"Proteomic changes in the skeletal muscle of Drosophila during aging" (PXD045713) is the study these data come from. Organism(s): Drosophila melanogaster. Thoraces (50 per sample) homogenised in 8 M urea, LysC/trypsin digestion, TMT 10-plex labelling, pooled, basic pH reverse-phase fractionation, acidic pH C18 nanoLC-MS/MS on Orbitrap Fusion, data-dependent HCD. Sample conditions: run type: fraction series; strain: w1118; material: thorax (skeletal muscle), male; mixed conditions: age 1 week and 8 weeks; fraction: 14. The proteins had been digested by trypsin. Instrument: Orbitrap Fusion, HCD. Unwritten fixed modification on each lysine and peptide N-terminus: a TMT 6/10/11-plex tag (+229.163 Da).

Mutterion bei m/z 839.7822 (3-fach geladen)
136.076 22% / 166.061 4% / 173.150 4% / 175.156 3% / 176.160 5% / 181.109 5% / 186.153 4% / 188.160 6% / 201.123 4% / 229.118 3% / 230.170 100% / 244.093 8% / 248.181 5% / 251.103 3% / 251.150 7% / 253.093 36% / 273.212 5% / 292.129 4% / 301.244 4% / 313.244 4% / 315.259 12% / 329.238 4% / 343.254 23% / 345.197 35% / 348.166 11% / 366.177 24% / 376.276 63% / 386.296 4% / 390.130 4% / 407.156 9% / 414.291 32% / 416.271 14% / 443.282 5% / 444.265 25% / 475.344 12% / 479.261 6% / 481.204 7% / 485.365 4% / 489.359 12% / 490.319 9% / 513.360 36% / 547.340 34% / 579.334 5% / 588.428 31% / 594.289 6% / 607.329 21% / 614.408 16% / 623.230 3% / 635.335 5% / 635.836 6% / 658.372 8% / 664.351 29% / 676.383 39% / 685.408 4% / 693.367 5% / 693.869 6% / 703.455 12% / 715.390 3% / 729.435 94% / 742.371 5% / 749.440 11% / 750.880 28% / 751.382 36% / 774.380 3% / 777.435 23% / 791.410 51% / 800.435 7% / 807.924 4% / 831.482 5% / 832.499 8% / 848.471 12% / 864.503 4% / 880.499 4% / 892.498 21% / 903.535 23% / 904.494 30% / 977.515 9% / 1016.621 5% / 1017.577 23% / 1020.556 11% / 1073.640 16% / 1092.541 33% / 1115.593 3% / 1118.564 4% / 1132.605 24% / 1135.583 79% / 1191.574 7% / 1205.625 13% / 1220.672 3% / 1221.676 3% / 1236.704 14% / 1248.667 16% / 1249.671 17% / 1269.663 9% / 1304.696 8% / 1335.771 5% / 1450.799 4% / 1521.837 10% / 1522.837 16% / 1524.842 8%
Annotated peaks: Y immonium = 136.076 | int VT = 201.123 | int DI = 229.118 | cleaved tag = 230.170 | int QD = 244.093 | int IH = 251.150 | int HD = 253.093 | int YQ = 292.129 | a1 = 315.259 | b1 = 343.254 | int DIH = 366.177 | y1 = 376.276 | a2 = 386.296 | int DYQ = 407.156 | b2 = 414.291 | int IHDL = 479.261 | int DIHD = 481.204 | a3 = 485.365 | y2 = 490.319 | b3 = 513.360 | y3 = 547.340 | b4 = 614.408 | y9^2 = 635.335 | y9^2 isotope = 635.836 | y4-H2O = 658.372 | y4 = 676.383 | b10^2 = 693.367 | b10^2 isotope = 693.869 | b5 = 729.435 | b11-NH3^2 = 742.371 | b11^2 = 750.880 | b11^2 isotope = 751.382 | y5-NH3 = 774.380 | y5 = 791.410 | a6 = 864.503 | b6 = 892.498 | y6 = 904.494 | y7 = 1017.577 | b7 = 1020.556 | b8-NH3 = 1118.564 | y8 = 1132.605 | b8 = 1135.583 | a9 = 1220.672 | a9 isotope = 1221.676 | b9 = 1248.667 | b9 isotope = 1249.671 | y9 = 1269.663
ID: LAVTDYQDIHDLIDEGNK (99%)
Modified residues: only the fixed ones
Theoretical neutral mass: 2516.3164 Da
Explained intensity: 65%
Bond coverage: 17 of 17
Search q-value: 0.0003
Source protein: Kinesin-like protein unc-104 (unc-104, A1ZAJ2)
Species: Drosophila melanogaster